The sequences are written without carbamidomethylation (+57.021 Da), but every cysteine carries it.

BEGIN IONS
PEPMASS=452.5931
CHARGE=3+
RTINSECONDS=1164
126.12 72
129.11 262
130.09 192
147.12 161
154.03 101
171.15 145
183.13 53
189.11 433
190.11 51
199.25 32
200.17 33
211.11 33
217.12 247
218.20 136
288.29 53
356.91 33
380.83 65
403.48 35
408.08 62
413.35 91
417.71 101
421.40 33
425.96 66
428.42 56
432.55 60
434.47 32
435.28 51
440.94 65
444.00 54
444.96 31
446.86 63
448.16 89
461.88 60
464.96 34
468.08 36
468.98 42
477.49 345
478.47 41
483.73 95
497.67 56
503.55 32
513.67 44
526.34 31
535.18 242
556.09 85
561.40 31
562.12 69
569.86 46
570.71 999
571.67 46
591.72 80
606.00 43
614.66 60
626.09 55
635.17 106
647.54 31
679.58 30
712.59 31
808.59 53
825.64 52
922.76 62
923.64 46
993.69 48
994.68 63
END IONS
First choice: SEADKQRLPLAK (very strong, 99%)
PTMs: none | Elemental formula: C58H102N18O19 | Calculated monoisotopic mass: 1354.7569 Da | Precursor mass error: +0.4 ppm | Cleavages seen: 8 of 11 | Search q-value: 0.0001 | Precursor neutral mass: 1354.757 Da
Matched peaks: y10(2+) = 570.71 | a2 = 189.11 | y8(2+) = 477.49 | y1-H2O = 129.11 | b2 = 217.12 | y9(2+) = 535.18 | y1 = 147.12 | y11(2+) = 635.17 | y7(2+) = 413.35 | y4 = 428.42 | b3 = 288.29 | y7 = 825.64 | b10(2+) = 569.86 | b8(2+) = 464.96

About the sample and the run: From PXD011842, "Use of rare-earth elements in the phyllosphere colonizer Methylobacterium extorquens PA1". The material is from Methylorubrum extorquens PA1. Sample details: strain: PA1; material: bacterial cells. Protease used: trypsin. Acquired on Orbitrap Fusion with HCD. The fragment scans are low resolution (about ±0.5 m/z).